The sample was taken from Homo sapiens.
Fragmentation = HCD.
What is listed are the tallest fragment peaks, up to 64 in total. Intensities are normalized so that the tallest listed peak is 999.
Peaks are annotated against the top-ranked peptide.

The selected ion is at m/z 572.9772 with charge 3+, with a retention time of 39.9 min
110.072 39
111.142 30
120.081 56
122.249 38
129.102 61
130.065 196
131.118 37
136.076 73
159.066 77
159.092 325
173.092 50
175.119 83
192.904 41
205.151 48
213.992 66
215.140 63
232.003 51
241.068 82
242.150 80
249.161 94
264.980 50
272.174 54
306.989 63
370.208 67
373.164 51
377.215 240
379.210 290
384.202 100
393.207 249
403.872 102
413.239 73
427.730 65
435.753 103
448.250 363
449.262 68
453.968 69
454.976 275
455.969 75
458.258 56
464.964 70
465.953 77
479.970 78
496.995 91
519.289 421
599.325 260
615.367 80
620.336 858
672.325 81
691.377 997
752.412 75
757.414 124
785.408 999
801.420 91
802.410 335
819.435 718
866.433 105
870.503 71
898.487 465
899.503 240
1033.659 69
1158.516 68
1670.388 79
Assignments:
Imm-W: 159.09
int AT: 173.09
y1: 175.12
int LQ: 242.15
y3: 377.22
b6-18(2+): 384.20
b6(2+): 393.21
y4: 448.25
y5: 519.29
b5: 599.33
y6: 620.34
y7: 691.38
a6: 757.41
b6: 785.41
y8-18: 801.42
y8-17: 802.41
y8: 819.44
b7: 898.49
Rank 1: (+42.01)-RKNGTWLQATAATTR
Certainty: 98%
PTMs: acetylation on the N-terminus
Mass error: +1.8 ppm
Explained intensity: 65%
Source protein: Diphthine methyltransferase (DPH7, Q9BTV6)
Taxon: Homo sapiens
Measured neutral mass: 1715.910 Da